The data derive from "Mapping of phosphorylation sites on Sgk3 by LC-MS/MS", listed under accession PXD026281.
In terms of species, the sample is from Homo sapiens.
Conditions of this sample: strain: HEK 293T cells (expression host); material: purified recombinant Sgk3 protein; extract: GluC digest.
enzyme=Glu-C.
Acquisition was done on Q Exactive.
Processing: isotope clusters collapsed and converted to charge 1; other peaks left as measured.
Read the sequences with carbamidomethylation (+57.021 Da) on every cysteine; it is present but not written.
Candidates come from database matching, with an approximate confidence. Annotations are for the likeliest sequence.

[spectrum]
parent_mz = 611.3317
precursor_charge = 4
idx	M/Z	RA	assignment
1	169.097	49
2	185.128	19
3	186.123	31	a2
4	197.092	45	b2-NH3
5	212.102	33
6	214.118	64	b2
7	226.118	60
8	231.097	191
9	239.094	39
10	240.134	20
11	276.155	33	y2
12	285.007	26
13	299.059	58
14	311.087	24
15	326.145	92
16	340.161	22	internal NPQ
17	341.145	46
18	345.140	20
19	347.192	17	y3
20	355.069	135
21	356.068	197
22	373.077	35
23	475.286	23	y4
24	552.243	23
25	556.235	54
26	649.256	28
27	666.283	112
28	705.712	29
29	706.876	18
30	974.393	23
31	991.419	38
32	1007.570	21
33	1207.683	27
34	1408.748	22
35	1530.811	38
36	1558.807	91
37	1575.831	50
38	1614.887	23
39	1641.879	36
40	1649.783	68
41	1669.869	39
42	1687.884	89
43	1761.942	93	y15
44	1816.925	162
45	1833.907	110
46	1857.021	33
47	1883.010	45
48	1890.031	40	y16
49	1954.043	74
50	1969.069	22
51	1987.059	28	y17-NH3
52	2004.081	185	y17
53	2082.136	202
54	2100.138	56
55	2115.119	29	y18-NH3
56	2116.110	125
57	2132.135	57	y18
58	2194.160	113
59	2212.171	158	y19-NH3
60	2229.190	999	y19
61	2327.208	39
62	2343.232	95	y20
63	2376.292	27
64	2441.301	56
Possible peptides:
- VNPQNKAARLQISMCQKKAKE (0.90)
Modifications: only the fixed ones; Elemental formula: C102H180N34O31S2; Explained intensity: 39%; Bonds covered: 9 of 20; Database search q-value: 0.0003; Source protein: Peptidyl-prolyl cis-trans isomerase FKBP5 (FKBP5, Q13451); Protein positions: 380-400; Observed mass: 2441.298 Da